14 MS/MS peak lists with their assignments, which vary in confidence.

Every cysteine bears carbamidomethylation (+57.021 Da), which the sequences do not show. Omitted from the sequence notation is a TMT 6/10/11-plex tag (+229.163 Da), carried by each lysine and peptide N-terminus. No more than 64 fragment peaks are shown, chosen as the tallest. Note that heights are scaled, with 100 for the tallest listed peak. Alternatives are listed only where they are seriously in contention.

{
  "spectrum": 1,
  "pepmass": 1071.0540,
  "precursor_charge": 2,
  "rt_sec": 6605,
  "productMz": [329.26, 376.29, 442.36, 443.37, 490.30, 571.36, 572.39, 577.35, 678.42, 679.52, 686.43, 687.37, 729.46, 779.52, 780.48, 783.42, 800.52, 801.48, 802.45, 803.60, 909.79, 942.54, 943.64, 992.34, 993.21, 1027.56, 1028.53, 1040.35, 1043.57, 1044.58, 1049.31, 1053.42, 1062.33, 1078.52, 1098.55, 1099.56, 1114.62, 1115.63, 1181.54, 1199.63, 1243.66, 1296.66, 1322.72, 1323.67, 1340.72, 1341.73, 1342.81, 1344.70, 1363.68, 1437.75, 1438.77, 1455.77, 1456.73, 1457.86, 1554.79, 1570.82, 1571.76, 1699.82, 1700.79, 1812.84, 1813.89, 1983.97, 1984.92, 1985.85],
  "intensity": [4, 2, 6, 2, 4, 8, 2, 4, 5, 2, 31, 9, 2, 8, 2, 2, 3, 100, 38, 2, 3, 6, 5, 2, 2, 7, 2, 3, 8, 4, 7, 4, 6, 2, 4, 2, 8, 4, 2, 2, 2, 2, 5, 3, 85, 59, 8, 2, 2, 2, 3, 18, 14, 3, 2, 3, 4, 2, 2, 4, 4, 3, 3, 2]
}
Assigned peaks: 329.26: b(1), 376.29: y(1), 442.36: b(2), 443.37: b(2) M+1, 490.30: y(3), 571.36: b(3), 572.39: b(3) M+1, 577.35: y(4), 678.42: y(5), 679.52: y(5) M+1, 686.43: b(4), 687.37: b(4) M+1, 779.52: y(6), 780.48: y(6) M+1, 783.42: b(5)-18, 801.48: b(5), 802.45: b(5) M+1, 942.54: y(7), 943.64: y(7) M+1, 1027.56: b(7), 1028.53: b(7) M+1, 1043.57: y(8), 1044.58: y(8) M+1, 1062.33: p-18^2, 1098.55: b(8), 1099.56: b(8) M+1, 1114.62: y(9), 1115.63: y(9) M+1, 1199.63: b(9), 1322.72: y(11)-18, 1340.72: y(11), 1341.73: y(11) M+1, 1344.70: b(10)-18, 1437.75: y(12)-18, 1438.77: y(12)-17, 1455.77: y(12), 1456.73: y(12) M+1, 1570.82: y(13), 1812.84: y(15), 1813.89: y(15) M+1
First choice: VLEDDPEATYTTSGGK
Chance of being right: 99%
Intensity explained: 88%
Cleavages seen: 13 of 15
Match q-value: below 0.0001
From protein: Ephrin type-A receptor 2 (EPHA2, P29317)
Taxon: Homo sapiens

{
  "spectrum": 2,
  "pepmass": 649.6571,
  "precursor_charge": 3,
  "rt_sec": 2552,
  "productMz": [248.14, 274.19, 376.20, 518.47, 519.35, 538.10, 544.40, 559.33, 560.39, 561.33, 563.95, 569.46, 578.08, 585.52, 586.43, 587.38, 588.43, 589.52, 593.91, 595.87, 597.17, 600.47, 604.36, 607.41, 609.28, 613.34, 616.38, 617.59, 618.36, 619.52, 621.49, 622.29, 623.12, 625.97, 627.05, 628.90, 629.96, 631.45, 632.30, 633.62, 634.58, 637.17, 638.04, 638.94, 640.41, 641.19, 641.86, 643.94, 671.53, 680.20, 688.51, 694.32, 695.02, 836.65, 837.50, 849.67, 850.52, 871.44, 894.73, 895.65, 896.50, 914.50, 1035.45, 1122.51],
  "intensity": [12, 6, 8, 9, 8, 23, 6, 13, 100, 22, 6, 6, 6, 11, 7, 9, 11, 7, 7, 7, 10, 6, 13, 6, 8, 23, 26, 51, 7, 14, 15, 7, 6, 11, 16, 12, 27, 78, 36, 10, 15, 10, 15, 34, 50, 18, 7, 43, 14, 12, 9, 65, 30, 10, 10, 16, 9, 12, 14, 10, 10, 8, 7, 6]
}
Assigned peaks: 376.20: y(1), 518.47: b(7)^2, 544.40: y(12)^3, 559.33: a(4), 560.39: y(3), 561.33: y(3) M+1, 569.46: b(4)-18, 587.38: b(4), 621.49: b(9)-18^2, 643.94: p-18^3, 688.51: y(4), 694.32: b(10)^2, 1035.45: b(7), 1122.51: b(8)
First choice: SQAACQCSHQPSK
Chance of being right: 98%
Intensity explained: 29%
Cleavages seen: 7 of 12
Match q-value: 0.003
From protein: Protein moonraker (KIAA0753, Q2KHM9)
Taxon: Homo sapiens

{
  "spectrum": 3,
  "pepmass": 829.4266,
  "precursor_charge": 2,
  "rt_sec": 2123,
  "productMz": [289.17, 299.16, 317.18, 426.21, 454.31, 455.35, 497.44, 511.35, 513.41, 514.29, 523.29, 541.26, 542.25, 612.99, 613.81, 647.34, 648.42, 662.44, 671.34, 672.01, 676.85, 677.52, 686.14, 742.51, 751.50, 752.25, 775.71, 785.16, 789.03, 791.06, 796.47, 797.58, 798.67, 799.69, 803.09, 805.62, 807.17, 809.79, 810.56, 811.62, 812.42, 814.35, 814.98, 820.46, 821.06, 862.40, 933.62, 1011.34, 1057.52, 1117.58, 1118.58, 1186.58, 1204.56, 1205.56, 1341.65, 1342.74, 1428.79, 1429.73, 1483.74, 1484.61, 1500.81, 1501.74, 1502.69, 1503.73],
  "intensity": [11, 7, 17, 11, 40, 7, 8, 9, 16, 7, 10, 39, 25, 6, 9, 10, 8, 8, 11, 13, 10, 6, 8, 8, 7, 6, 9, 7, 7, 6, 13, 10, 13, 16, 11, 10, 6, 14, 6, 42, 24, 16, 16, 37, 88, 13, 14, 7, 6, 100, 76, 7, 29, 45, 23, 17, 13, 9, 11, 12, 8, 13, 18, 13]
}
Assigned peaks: 289.17: a(1), 317.18: b(1), 426.21: a(2), 454.31: b(2), 455.35: b(2) M+1, 513.41: a(3), 523.29: b(3)-18, 541.26: b(3), 647.34: y(6), 662.44: y(13)-18^2, 671.34: y(13)^2, 742.51: b(13)^2, 796.47: b(6), 820.46: p-18^2, 862.40: y(8), 1117.58: y(11), 1118.58: y(11) M+1, 1186.58: y(12)-18, 1204.56: y(12), 1341.65: y(13), 1342.74: y(13) M+1, 1483.74: b(13), 1484.61: b(13) M+1
First choice: SHSPSASQSGSQLR
Chance of being right: 99%
Intensity explained: 48%
Cleavages seen: 6 of 13
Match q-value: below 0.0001
From protein: LIM domain only protein 7 (LMO7, Q8WWI1)
Taxon: Homo sapiens

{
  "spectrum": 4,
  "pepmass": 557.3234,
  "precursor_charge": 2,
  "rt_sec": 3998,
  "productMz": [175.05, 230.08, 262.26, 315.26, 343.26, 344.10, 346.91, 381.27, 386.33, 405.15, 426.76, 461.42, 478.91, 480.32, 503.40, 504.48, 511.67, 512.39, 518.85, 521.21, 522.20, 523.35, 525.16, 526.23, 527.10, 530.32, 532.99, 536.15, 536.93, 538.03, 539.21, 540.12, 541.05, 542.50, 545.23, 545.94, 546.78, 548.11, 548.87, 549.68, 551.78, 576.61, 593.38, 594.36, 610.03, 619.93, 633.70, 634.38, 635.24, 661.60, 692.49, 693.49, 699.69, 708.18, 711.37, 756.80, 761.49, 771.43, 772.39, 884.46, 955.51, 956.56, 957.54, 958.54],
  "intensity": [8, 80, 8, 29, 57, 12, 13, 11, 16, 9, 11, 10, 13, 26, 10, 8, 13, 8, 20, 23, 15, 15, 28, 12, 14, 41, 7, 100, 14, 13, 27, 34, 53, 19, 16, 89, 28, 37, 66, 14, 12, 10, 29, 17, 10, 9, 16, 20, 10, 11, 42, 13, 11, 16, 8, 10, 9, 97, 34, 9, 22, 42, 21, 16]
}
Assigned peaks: 175.05: y(1), 262.26: y(2), 315.26: a(1), 343.26: b(1), 386.33: y(6)^2, 405.15: y(3)-17, 480.32: b(2), 521.21: y(4), 548.11: p-18^2, 593.38: b(3), 634.38: y(5), 635.24: y(5) M+1, 692.49: b(4), 693.49: b(4) M+1, 771.43: y(6), 772.39: y(6) M+1
First choice: IHLVCSR
Chance of being right: 98%
Intensity explained: 30%
Cleavages seen: 6 of 6
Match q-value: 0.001
From protein: Cation-independent mannose-6-phosphate receptor (IGF2R, P11717)
Taxon: Homo sapiens

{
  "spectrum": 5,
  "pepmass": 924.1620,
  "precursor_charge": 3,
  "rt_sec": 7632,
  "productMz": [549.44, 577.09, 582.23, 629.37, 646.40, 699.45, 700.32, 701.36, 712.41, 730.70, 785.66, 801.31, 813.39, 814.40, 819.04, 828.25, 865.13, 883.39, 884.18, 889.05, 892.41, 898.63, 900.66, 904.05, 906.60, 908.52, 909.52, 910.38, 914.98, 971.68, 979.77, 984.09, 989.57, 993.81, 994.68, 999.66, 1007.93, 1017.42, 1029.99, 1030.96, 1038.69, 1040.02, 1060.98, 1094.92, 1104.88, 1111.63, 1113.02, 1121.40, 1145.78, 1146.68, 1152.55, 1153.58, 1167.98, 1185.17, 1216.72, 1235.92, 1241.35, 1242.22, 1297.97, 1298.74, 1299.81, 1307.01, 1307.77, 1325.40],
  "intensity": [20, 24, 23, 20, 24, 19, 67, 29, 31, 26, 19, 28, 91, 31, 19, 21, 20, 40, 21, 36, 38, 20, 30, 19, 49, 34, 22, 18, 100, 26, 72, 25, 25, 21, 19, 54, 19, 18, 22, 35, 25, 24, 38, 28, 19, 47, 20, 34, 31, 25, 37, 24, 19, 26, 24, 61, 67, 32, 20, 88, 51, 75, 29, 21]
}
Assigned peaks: 549.44: b(3), 629.37: y(5), 712.41: b(4) or b(11)^2, 813.39: b(5), 814.40: b(5) M+1, 898.63: y(7), 979.77: y(18)^2, 993.81: b(17)^2, 1029.99: y(19)^2, 1038.69: b(7), 1111.63: y(20)^2, 1152.55: b(8), 1153.58: b(8) M+1, 1185.17: y(21)^2, 1235.92: y(22)^2, 1241.35: b(21)^2, 1298.74: b(22)^2
First choice: ATFYTPQNPSSLAPAPLRPLEDR
Chance of being right: 99%
Intensity explained: 33%
Cleavages seen: 12 of 22
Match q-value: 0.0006
From protein: G-protein-signaling modulator 3 (GPSM3, Q9Y4H4)
Taxon: Homo sapiens

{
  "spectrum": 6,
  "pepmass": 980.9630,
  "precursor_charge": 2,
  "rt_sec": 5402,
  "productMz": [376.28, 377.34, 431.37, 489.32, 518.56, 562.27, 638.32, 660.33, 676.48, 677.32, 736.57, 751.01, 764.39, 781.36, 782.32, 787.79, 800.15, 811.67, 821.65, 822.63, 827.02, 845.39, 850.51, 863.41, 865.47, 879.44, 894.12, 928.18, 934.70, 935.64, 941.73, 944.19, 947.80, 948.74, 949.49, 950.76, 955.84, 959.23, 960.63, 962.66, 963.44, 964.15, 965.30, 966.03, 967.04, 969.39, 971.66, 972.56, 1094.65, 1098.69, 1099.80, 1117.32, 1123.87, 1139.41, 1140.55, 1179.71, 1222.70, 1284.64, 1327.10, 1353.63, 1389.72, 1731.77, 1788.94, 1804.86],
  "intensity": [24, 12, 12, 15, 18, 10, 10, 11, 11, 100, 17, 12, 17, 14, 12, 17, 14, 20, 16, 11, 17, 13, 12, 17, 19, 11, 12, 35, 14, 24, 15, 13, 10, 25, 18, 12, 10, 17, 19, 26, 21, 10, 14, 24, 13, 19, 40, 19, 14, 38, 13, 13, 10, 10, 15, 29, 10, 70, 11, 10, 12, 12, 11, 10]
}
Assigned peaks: 376.28: y(1), 431.37: b(2), 489.32: y(2), 562.27: b(3), 660.33: b(4)-17, 677.32: b(4), 736.57: y(4), 764.39: b(5), 845.39: b(6)-18, 863.41: b(6), 879.44: y(5)-17, 971.66: p-18^2, 1098.69: y(7), 1099.80: y(7) M+1, 1284.64: y(9)
First choice: NSMDSVDSCCSLK
Chance of being right: 99%
Intensity explained: 35%
Cleavages seen: 8 of 12
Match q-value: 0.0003
From protein: A-kinase anchor protein 1, mitochondrial (AKAP1, Q92667)
Taxon: Homo sapiens

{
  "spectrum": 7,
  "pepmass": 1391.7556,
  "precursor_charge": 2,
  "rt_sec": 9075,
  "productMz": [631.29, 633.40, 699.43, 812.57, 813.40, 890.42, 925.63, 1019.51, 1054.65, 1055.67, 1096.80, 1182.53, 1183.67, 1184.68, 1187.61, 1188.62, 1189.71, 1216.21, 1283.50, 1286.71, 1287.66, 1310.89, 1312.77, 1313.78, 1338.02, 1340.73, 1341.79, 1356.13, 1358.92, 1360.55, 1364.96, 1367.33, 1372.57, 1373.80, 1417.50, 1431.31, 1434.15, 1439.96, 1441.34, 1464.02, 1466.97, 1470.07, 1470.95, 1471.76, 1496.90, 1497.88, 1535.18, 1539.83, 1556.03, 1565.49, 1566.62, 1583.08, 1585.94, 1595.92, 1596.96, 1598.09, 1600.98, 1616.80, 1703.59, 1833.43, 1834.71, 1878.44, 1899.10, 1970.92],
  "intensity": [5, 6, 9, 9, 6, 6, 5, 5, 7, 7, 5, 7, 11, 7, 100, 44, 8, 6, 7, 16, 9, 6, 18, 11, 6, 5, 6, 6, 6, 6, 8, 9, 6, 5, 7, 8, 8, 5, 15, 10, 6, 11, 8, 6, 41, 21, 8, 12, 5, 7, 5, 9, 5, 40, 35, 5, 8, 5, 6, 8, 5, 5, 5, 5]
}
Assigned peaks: 631.29: y(5), 699.43: b(4), 812.57: b(5), 925.63: b(6), 1054.65: b(7), 1183.67: b(8), 1184.68: b(8) M+1, 1187.61: y(11), 1188.62: y(11) M+1, 1286.71: y(12), 1287.66: y(12) M+1, 1312.77: b(9), 1313.78: b(9) M+1, 1496.90: b(11), 1497.88: b(11) M+1, 1595.92: b(12), 1596.96: b(12) M+1, 1970.92: y(18)
First choice: GLLWLLEEEALVPGASEDTLLER
Chance of being right: 90%
Intensity explained: 55%
Cleavages seen: 9 of 22
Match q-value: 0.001
From protein: Unconventional myosin-XVIIIa (MYO18A, Q92614)
Taxon: Homo sapiens

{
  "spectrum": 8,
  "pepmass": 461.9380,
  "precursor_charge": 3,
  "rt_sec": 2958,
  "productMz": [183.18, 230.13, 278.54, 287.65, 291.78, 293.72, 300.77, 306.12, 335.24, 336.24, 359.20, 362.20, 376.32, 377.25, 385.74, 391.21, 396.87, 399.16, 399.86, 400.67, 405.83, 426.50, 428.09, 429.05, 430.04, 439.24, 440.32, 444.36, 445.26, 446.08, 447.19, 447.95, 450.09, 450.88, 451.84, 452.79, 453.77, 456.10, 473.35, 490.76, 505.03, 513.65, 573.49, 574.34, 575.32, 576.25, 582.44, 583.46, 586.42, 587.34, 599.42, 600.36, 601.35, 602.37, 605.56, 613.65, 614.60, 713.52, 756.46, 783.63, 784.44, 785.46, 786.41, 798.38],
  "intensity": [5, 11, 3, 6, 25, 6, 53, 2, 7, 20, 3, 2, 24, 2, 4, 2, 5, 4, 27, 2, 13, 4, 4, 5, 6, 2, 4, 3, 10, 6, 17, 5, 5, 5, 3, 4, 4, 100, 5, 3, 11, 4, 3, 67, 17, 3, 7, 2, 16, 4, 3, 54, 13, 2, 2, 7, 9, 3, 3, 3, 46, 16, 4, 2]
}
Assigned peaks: 300.77: y(3)^2, 336.24: b(4)^2, 376.32: y(1), 377.25: y(1) M+1, 405.83: y(5)^2, 445.26: y(2)-18, 456.10: p-18^3, 505.03: b(7)^2 or y(7)-17^2, 574.34: b(3), 575.32: b(3) M+1, 600.36: y(3), 601.35: y(3) M+1, 713.52: y(4), 784.44: b(5), 785.46: b(5) M+1
First choice: ESQPLHSK
Chance of being right: 99%
Intensity explained: 62%
Cleavages seen: 4 of 7
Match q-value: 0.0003
From protein: Signal-induced proliferation-associated 1-like protein 3 (SIPA1L3, O60292)
Taxon: Homo sapiens

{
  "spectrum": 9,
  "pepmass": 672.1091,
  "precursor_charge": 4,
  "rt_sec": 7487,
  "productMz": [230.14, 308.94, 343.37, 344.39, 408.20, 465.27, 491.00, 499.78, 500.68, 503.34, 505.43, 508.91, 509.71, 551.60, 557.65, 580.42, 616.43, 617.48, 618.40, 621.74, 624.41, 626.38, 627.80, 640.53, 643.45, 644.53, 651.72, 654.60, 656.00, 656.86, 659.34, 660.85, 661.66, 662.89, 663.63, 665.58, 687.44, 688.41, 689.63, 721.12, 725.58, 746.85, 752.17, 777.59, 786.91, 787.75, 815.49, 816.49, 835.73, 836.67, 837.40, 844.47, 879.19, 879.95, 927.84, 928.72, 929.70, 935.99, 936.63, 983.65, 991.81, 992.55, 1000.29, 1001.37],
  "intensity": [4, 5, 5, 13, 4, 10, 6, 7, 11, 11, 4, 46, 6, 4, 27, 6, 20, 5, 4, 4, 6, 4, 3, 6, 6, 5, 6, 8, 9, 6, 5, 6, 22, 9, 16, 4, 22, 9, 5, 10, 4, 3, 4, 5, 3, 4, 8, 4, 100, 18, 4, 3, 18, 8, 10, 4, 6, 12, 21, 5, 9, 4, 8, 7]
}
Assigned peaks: 343.37: b(1), 344.39: b(4)^2, 503.34: b(2), 508.91: b(7)^2, 557.65: y(14)^3 or b(8)^2, 616.43: b(3), 617.48: b(3) M+1, 626.38: y(5), 687.44: b(4), 688.41: b(4) M+1, 786.91: y(13)^2, 815.49: b(5), 816.49: b(5) M+1, 835.73: y(14)^2, 879.19: y(15)^2, 929.70: b(6), 935.99: y(16)^2, 1000.29: y(17)^2
First choice: ICLAQNSPSTFHYVLVNSLHR
Chance of being right: 99%
Intensity explained: 50%
Cleavages seen: 9 of 20
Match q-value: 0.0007
From protein: Neurofibromin (NF1, P21359)
Taxon: Homo sapiens

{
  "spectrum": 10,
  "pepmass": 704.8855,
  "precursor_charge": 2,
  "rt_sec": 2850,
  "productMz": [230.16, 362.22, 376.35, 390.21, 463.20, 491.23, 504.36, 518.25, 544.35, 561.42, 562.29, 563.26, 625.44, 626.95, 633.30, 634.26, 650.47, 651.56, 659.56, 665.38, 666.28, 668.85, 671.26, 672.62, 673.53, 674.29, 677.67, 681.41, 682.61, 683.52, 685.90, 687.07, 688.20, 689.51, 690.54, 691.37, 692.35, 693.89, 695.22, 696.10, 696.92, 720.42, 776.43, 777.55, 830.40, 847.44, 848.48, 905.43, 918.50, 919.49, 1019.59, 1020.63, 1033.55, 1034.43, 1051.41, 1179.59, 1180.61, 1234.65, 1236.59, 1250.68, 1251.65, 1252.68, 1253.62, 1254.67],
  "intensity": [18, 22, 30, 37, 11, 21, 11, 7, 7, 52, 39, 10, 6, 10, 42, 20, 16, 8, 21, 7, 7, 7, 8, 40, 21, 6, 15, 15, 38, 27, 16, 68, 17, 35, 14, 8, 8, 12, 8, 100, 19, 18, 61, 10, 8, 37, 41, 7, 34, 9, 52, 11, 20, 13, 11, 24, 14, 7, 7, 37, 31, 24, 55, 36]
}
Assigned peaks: 362.22: a(1), 376.35: y(1), 390.21: b(1), 463.20: a(2), 491.23: b(2), 504.36: y(2), 561.42: y(3), 633.30: b(4), 634.26: b(4) M+1, 689.51: y(4), 690.54: y(4) M+1, 692.35: a(5), 696.10: p-18^2, 720.42: b(5), 776.43: y(5), 777.55: y(5) M+1, 830.40: b(6)-18, 847.44: y(6), 848.48: b(6), 905.43: b(7), 918.50: y(7), 919.49: y(7) M+1, 1019.59: y(8), 1020.63: y(8) M+1, 1033.55: b(8), 1034.43: b(8) M+1
First choice: CTAASQGQK
Chance of being right: 99%
Intensity explained: 50%
Cleavages seen: 8 of 8
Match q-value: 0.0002
From protein: mRNA-capping enzyme (RNGTT, O60942)
Taxon: Homo sapiens

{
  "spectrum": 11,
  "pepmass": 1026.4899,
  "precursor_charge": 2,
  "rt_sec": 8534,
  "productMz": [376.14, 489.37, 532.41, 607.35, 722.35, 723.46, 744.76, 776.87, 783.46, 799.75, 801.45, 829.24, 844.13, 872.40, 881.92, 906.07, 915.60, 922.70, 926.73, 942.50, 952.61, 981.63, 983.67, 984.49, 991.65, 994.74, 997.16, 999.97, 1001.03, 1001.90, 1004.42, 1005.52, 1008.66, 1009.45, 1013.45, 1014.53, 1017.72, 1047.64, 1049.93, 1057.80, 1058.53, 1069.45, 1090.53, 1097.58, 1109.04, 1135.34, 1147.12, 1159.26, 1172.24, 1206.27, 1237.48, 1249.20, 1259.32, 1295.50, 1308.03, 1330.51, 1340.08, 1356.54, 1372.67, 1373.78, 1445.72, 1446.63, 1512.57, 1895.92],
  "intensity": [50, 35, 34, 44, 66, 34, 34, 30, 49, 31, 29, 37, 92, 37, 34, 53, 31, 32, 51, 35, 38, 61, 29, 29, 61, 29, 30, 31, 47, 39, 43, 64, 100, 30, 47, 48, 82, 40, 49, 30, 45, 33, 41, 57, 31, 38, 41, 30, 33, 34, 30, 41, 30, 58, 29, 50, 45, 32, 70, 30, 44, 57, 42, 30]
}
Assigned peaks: 607.35: y(5), 722.35: y(6), 723.46: y(6) M+1, 801.45: a(4), 829.24: b(4), 942.50: b(5), 1017.72: p-18^2, 1330.51: b(8), 1445.72: b(9), 1512.57: y(12)
First choice: YFCELCLDDTLFAR
Chance of being right: 90%
Intensity explained: 17%
Cleavages seen: 5 of 13
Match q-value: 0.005
From protein: Ras GTPase-activating protein nGAP (RASAL2, Q9UJF2)
Taxon: Homo sapiens

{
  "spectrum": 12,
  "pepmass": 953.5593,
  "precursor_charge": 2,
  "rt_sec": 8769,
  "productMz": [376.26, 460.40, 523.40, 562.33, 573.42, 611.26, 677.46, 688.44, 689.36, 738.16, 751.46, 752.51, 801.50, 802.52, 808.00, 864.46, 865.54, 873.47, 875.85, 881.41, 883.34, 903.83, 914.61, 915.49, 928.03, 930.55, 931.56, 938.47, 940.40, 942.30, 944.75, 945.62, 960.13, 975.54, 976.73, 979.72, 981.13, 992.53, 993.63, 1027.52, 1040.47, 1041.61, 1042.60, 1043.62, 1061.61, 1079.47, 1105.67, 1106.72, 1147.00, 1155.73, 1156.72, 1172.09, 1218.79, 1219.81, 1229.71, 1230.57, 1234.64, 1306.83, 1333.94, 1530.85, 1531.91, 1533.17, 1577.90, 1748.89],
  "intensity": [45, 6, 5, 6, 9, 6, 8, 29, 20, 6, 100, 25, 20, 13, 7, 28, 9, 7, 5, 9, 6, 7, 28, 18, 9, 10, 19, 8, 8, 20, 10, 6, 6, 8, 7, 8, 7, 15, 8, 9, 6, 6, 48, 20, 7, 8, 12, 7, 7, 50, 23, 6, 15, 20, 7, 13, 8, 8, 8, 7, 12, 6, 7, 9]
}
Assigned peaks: 376.26: y(1), 460.40: b(2), 573.42: b(3), 688.44: b(4), 751.46: y(4), 752.51: y(4) M+1, 801.50: b(5), 864.46: y(5), 865.54: y(5) M+1, 914.61: b(6), 915.49: b(6) M+1, 944.75: p-18^2, 975.54: y(6)-17, 992.53: y(6), 993.63: y(6) M+1, 1042.60: b(7), 1043.62: b(7) M+1, 1105.67: y(7), 1106.72: y(7) M+1, 1155.73: b(8), 1156.72: b(8) M+1, 1218.79: y(8), 1234.64: b(9)-18, 1333.94: y(9), 1530.85: b(11), 1577.90: y(11)
First choice: VMLDLLQIPYDK
Chance of being right: 99%
Intensity explained: 62%
Cleavages seen: 9 of 11
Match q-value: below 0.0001
From protein: Inositol 1,4,5-trisphosphate-gated calcium channel ITPR3 (ITPR3, Q14573)
Taxon: Homo sapiens

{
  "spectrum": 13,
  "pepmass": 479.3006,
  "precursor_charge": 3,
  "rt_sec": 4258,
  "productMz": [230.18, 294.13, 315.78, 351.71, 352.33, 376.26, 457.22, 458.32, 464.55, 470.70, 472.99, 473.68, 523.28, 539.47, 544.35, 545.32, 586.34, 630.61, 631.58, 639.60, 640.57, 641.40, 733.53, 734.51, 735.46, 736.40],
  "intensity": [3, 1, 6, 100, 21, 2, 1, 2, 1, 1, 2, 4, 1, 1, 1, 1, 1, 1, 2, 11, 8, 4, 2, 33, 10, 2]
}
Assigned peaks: 351.71: y(6)^2, 734.51: b(2), 735.46: b(2) M+1
First choice: KFAVPM(+15.99)LR
Chance of being right: 25%
Lower-ranked matches: anything else (prob. 75%)

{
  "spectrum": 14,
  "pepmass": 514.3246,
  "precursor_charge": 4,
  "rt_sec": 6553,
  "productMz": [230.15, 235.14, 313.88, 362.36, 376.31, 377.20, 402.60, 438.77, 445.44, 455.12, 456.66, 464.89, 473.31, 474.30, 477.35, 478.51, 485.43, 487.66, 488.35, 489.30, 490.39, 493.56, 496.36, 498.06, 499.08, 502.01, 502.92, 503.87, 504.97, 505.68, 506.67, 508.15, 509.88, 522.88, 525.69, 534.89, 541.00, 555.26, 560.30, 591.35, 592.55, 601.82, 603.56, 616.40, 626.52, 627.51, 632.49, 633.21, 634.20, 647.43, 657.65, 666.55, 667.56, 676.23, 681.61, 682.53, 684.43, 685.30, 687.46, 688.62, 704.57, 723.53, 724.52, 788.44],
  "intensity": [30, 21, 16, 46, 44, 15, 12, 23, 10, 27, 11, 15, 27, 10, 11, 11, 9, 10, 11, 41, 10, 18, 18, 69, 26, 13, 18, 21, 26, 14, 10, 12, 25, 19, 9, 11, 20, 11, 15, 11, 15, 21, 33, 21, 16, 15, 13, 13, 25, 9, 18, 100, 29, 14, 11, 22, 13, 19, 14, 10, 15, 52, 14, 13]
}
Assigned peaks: 362.36: y(4)^2, 376.31: y(1), 377.20: y(1) M+1, 489.30: y(2), 490.39: y(2) M+1, 616.40: b(4), 626.52: y(3), 634.20: y(6)^2, 666.55: b(8)^2, 684.43: y(7)^2, 687.46: b(5), 723.53: y(4), 724.52: y(4) M+1, 788.44: b(6)
First choice: SVSIATWKPHLK
Chance of being right: 99%
Intensity explained: 33%
Cleavages seen: 7 of 11
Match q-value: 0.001
From protein: Potassium voltage-gated channel subfamily KQT member 5 (KCNQ5, Q9NR82)
Taxon: Homo sapiens

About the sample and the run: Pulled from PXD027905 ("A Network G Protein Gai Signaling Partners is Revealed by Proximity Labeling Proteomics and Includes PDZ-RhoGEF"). Origin (species): Homo sapiens. Proteins were cut into peptides with trypsin. MS2 spectra: CID, acquired on Orbitrap Fusion. Fragment m/z values are accurate only to about 0.5.